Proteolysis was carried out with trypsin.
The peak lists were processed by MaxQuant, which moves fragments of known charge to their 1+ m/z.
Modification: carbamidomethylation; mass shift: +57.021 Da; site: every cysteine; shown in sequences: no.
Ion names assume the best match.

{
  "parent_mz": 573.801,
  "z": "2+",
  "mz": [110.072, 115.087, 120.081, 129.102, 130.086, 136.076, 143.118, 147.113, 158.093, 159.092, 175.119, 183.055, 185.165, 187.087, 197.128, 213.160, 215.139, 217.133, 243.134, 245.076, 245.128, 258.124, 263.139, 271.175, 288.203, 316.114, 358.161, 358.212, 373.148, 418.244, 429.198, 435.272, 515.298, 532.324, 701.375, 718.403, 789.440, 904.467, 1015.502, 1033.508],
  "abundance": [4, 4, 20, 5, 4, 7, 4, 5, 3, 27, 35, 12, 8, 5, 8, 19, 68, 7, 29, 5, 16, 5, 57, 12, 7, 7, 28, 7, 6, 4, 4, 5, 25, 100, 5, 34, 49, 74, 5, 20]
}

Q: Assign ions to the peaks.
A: 175.119 is y1 | 288.203 is y2 | 435.272 is y3 | 532.324 is y4 | 718.403 is y5 | 789.440 is y6 | 904.467 is y7 | 1033.508 is y8 | 243.134 is b2 | 358.161 is b3 | 429.198 is b4 | 158.093 is y1-NH3 | 271.175 is y2-NH3 | 418.244 is y3-NH3 | 515.298 is y4-NH3 | 701.375 is y5-NH3 | 1015.502 is y8-H2O | 215.139 is a2 | 217.133 is int(PF-CO) | 245.076 is int(ED) | 245.128 is int(PF) | 258.124 is int(AW) | 316.114 is int(EDA) | 358.212 is int(PFI) | 373.148 is int(DAW) | 120.081 is imm(F) | 159.092 is imm(W)

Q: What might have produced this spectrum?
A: LEDAWPFIR
Posterior probability: 99%
Competing matches: none in contention

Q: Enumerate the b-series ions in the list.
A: b2, b3 and b4.